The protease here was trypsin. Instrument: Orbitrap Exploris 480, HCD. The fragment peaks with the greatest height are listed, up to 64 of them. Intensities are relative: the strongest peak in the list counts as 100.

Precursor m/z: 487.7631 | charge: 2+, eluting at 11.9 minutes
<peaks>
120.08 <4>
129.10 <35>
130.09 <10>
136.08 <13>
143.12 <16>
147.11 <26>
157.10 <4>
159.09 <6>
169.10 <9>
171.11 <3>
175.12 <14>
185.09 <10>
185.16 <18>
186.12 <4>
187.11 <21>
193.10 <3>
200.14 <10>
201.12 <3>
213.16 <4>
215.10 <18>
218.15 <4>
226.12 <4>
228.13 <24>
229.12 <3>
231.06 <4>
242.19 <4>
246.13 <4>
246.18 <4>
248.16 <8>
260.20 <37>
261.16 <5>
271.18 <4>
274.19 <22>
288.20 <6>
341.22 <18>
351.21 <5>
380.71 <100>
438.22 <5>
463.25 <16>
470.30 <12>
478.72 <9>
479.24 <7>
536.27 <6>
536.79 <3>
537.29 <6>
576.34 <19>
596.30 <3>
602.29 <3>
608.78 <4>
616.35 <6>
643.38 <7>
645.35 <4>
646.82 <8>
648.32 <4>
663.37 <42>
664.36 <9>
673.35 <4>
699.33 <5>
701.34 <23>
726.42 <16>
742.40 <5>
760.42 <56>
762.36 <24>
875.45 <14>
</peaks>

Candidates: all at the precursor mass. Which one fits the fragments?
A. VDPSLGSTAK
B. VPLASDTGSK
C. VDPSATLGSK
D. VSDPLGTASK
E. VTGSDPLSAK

The answer is A. Matched b and y ions: 10 for A, 3 for B, 8 for C, 6 for D and 5 for E.

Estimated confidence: secure
Marked peaks: y1+ 147.11 | y2+ 218.15 | y5+ 463.25 | y6+ 576.34 | y7+ 663.37 | y8+ 760.42 | y8++ 380.71 | y9+ 875.45 | y9++ 438.22 | b2+ 215.10 | y1-H2O+ 129.10 | y1-NH3+ 130.09 | y2-H2O+ 200.14 | y2-NH3+ 201.12 | y7-H2O+ 645.35 | a2+ 187.11 | LG-CO internal 143.12 | PS-CO internal 157.10 | LG internal 171.11 | PS internal 185.09